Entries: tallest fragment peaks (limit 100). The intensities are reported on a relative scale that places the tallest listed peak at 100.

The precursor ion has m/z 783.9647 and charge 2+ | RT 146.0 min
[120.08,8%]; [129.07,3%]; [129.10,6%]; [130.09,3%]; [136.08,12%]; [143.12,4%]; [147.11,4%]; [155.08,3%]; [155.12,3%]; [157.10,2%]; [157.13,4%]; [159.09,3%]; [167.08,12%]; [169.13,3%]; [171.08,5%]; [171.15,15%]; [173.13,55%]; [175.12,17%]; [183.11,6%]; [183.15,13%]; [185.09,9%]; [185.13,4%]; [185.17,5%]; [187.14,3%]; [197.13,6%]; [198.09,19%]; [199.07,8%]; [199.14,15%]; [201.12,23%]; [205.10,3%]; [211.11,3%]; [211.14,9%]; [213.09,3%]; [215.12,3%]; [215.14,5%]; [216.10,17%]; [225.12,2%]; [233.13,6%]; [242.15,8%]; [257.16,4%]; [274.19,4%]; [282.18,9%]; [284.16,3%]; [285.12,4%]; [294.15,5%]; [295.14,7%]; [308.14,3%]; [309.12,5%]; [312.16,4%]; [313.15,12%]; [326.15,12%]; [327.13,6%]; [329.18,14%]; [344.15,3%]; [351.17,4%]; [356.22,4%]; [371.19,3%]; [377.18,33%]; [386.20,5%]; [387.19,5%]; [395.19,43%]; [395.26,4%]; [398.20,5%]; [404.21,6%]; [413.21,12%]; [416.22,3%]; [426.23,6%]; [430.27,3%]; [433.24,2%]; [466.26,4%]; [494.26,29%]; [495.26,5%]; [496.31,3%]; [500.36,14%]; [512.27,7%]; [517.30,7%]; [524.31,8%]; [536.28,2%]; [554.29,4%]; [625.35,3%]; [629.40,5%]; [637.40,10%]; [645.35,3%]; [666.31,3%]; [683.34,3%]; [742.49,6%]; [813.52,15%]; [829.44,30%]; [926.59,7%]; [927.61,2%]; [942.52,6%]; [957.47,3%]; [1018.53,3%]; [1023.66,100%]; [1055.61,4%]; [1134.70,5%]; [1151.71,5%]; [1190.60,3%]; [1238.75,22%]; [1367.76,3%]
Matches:
1) SLQSQPIALELIVR | very high, 99%
Mods: none; Calculated mass: 1565.9141 Da; Error: +0.5 ppm; Taxon: Proteus mirabilis; Measured neutral mass: 1565.915 Da
Labelled peaks: 173.13 a2; 175.12 y1; 183.11 b2-H2O; 201.12 b2; 257.16 y2-NH3; 274.19 y2; 282.18 int PIA; 295.14 int SQP-H2O; 312.16 b3-NH3; 313.15 int SQP; 326.15 int QSQ-H2O; 329.18 b3; 344.15 int QSQ; 356.22 int LEL; 398.20 b4-H2O; 416.22 b4; 426.23 int SQPI; 500.36 y4; 524.31 int PIALE; 629.40 y5; 637.40 int PIALEL; 742.49 y6; 813.52 y7; 926.59 y8; 1023.66 y9; 1134.70 y10-NH3; 1151.71 y10; 1238.75 y11

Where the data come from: Species listed for the study: Candida albicans and Proteus mirabilis HI4320. Sample details: strain: HI4320; medium: KBM cell culture medium; treatment: none (unconditioned medium); time: 5 h. enzyme=trypsin. Acquisition instrument: Q Exactive HF.